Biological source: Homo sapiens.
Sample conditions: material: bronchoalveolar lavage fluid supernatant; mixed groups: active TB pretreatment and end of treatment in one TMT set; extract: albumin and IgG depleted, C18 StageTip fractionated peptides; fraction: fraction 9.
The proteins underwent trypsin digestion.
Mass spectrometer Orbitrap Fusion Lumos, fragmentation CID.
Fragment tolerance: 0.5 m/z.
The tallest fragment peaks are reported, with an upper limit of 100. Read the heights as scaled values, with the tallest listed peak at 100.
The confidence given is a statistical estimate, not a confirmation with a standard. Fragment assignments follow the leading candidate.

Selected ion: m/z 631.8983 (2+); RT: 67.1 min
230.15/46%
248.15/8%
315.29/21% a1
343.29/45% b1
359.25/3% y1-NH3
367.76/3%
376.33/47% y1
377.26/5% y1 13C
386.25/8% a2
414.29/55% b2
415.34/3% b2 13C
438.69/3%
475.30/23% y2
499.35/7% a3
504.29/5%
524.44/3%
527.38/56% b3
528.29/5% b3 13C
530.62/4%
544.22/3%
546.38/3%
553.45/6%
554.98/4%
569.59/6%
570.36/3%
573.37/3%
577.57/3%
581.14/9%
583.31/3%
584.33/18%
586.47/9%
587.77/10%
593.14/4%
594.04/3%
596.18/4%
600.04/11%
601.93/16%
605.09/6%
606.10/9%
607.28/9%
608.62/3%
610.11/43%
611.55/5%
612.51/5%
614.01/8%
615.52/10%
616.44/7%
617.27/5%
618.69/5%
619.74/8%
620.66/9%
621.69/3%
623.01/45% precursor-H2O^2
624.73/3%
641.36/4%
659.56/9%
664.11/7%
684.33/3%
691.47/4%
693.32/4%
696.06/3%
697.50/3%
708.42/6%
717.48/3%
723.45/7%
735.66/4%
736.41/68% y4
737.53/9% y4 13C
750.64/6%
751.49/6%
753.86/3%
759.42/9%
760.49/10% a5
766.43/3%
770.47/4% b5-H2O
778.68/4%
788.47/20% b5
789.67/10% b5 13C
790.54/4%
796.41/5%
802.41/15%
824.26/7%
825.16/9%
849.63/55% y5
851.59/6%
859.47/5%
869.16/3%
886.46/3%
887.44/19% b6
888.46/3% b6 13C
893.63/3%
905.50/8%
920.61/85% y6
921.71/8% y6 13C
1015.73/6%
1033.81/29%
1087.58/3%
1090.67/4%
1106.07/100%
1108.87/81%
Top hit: [TMT6plex]-LALTC[Carbamidomethyl]VK[TMT6plex], strong
PTMs: a TMT 6/10/11-plex tag on the N-terminus, carbamidomethylation on C5 and a TMT 6/10/11-plex tag on K7
Chemical formula: C51[13C]8H105N11[15N]2O14S
Explained intensity: 46%
Cleavages seen: 5 of 6
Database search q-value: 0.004
Protein match: Transcobalamin-1 (TCN1, P20061)
Protein positions: 193-199
Order taken from the database: T4-C5